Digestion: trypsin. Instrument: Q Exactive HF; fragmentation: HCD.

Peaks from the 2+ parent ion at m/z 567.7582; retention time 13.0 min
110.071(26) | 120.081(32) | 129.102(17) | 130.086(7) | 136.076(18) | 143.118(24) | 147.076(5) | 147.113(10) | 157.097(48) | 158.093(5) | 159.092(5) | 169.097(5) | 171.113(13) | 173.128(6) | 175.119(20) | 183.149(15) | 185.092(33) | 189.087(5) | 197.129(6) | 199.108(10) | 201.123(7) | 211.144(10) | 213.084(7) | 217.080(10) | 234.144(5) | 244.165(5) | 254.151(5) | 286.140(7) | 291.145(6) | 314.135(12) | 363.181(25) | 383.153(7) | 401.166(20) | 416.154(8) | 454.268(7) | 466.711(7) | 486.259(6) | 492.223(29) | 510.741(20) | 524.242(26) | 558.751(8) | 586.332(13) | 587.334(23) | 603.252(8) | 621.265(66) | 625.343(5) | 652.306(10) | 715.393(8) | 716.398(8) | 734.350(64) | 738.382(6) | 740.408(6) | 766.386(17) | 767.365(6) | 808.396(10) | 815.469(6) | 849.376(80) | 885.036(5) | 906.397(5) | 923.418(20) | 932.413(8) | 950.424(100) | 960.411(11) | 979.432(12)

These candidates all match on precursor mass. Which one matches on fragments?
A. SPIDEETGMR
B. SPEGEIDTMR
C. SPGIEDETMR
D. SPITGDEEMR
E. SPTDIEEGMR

E; SPTDIEEGMR.

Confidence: confident
Matched peaks: 175.119: y(1)+ +R | 363.181: y(3)+ +GM | 492.223: y(4)+ +E | 621.265: y(5)+ +E | 734.350: y(6)+ +I | 849.376: y(7)+ +D | 950.424: y(8)+ +T | 524.242: y(9)++ +P | 185.092: b(2)+ +SP | 286.140: b(3)+ +T | 401.166: b(4)+ +D | 158.093: y(1)-NH3+ | 603.252: y(5)-H2O+ | 932.413: y(8)-H2O+ | 466.711: y(8)-H2O++ | 383.153: b(4)-H2O+ | 157.097: a(2)+ | 558.751: prec-H2O++ | 171.113: internal-PT-CO | 189.087: internal-TD-CO | 199.108: internal-PT | 217.080: internal-TD | 314.135: internal-PTD